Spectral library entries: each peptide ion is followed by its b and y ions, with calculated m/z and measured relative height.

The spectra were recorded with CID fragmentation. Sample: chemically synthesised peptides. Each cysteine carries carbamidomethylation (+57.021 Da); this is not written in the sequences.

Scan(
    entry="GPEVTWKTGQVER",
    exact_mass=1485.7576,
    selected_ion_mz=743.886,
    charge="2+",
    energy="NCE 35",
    peak_list=[(284.12,15,"b_3"),(304.16,4,"y_2"),(345.18,1,"y_6 2+"),(383.19,7,"b_4"),(403.23,6,"y_3"),(409.23,4,"y_7 2+"),(450.23,1,"b_8 2+"),(484.24,10,"b_5"),(502.27,4,"y_8 2+"),(531.29,5,"y_4"),(552.79,7,"y_9 2+"),(588.31,46,"y_5"),(592.31,1,"b_11 2+"),(602.33,27,"y_10 2+"),(656.83,1,"b_12 2+"),(666.85,8,"y_11 2+"),(670.32,14,"b_6"),(689.36,100,"y_6"),(715.38,6,"y_12 2+"),(798.41,8,"b_7"),(817.45,78,"y_7"),(899.46,16,"b_8"),(956.48,3,"b_9"),(1003.53,69,"y_8"),(1084.54,4,"b_10"),(1104.58,71,"y_9"),(1183.61,4,"b_11"),(1203.65,10,"y_10"),(1312.65,10,"b_12"),(1332.69,4,"y_11")]
)

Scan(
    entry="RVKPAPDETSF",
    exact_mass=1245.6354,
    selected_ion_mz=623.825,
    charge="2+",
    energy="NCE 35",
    peak_list=[(253.12,14,"y_2"),(256.18,12,"b_2"),(276.68,1,"b_5 2+"),(325.21,1,"b_6 2+"),(354.17,6,"y_3"),(382.72,25,"b_7 2+"),(384.27,75,"b_3"),(447.25,28,"b_8 2+"),(481.32,6,"b_4"),(483.21,6,"y_4"),(496.24,2,"y_9 2+"),(497.77,60,"b_9 2+"),(541.29,89,"b_10 2+"),(545.77,1,"y_10 2+"),(552.36,100,"b_5"),(598.24,1,"y_5"),(649.41,7,"b_6"),(695.29,60,"y_6"),(764.44,50,"b_7"),(766.33,5,"y_7"),(863.38,62,"y_8"),(893.48,33,"b_8"),(991.47,5,"y_9"),(994.53,15,"b_9"),(1081.56,3,"b_10"),(1090.54,2,"y_10")]
)

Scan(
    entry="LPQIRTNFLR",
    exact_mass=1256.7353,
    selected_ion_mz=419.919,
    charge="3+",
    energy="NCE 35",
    peak_list=[(175.12,2,"y_1"),(211.14,5,"b_2"),(218.14,1,"y_3 2+"),(275.16,1,"y_4 2+"),(288.20,1,"y_2"),(304.70,1,"b_5 2+"),(325.68,1,"y_5 2+"),(339.20,2,"b_3"),(355.22,1,"b_6 2+"),(403.74,8,"y_6 2+"),(412.24,2,"b_7 2+"),(435.27,1,"y_3"),(452.29,1,"b_4"),(460.28,18,"y_7 2+"),(485.78,1,"b_8 2+"),(524.31,100,"y_8 2+"),(542.32,1,"b_9 2+"),(549.31,1,"y_4"),(572.83,89,"y_9 2+"),(608.39,1,"b_5"),(650.36,1,"y_5"),(709.44,1,"b_6"),(806.46,1,"y_6"),(823.48,1,"b_7"),(970.55,1,"b_8")]
)

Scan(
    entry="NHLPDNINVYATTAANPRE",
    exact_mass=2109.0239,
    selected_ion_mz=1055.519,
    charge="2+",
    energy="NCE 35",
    peak_list=[(365.19,20,"b_3"),(401.21,7,"y_3"),(462.25,1,"b_4"),(509.26,1,"b_9 2+"),(515.26,6,"y_4"),(547.27,1,"y_10 2+"),(577.27,2,"b_5"),(586.29,6,"y_5"),(626.31,1,"b_11 2+"),(657.33,7,"y_6"),(691.32,2,"b_6"),(710.36,1,"y_13 2+"),(727.36,1,"b_13 2+"),(758.38,8,"y_7"),(767.39,1,"y_14 2+"),(798.39,1,"b_15 2+"),(804.40,6,"b_7"),(824.90,1,"y_15 2+"),(855.42,1,"b_16 2+"),(859.43,12,"y_8"),(873.43,7,"y_16 2+"),(918.44,3,"b_8"),(930.46,38,"y_9"),(981.99,5,"b_18 2+"),(998.50,6,"y_18 2+"),(1017.51,10,"b_9"),(1093.53,25,"y_10"),(1180.57,6,"b_10"),(1192.60,6,"y_11"),(1251.61,5,"b_11"),(1306.64,21,"y_12"),(1352.66,3,"b_12"),(1419.72,5,"y_13"),(1453.71,2,"b_13"),(1524.74,3,"b_14"),(1533.77,13,"y_14"),(1595.78,4,"b_15"),(1648.79,2,"y_15"),(1709.82,7,"b_16"),(1745.85,100,"y_16"),(1806.88,1,"b_17"),(1858.93,9,"y_17")]
)